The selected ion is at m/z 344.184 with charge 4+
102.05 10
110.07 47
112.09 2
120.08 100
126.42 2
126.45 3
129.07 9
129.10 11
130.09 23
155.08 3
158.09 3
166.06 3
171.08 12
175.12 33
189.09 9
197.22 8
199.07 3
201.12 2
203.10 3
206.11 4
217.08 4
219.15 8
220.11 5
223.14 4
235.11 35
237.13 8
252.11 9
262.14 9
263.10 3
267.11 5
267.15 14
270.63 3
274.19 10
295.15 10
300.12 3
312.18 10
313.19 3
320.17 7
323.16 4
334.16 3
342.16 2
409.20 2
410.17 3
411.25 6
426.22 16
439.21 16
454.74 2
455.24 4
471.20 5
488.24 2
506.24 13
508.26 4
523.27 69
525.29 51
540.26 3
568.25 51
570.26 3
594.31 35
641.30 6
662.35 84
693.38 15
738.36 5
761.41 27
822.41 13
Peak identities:
175.12: y1 +R
312.18: y2 +H
426.22: y3 +N
523.27: y4 +P
262.14: y4²⁺
594.31: y5 +A
693.38: y6 +V
822.41: y7 +E
158.09: y1-NH3
295.15: y2-NH3
409.20: y3-NH3
506.24: y4-NH3
155.08: int PG
252.11: int NH
267.11: int HE
342.16: int GFH
439.21: int PGFH
471.20: int GFHE
568.25: int PGFHE
110.07: imm(H)
112.09: imm(R-NH3)
120.08: imm(F)
Candidate: LPGFHEVAPNHR (99%)
Chemical formula: C62H92N20O16 | Theoretical neutral mass: 1372.7000 Da | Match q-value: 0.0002 | From protein: Serine/threonine-protein phosphatase 2A 56 kDa regulatory subunit (SMACR_02633, A0A8S9A3A6) | Protein's organism: Sordaria macrospora | Measured neutral mass: 1372.707 Da | Order not fixed by the main ion series: L1-H5
Likely co-fragmented peptide: TTDFFVHNHVR (4+, m/z 343.92): b2 203.10, y2 274.19, y3 411.25, y4 525.29, y5 662.35, y6 761.41

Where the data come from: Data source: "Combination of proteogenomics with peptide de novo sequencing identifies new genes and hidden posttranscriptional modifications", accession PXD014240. The sample material stems from Sordaria macrospora. Recorded for this sample: strain: R19027 (wild type); genotype: wild type; genome: PRJNA391581; material: mycelium; time: 7 days; medium: BMM liquid medium; method: trypsin digestion, pH 8. Proteolysis was carried out with trypsin.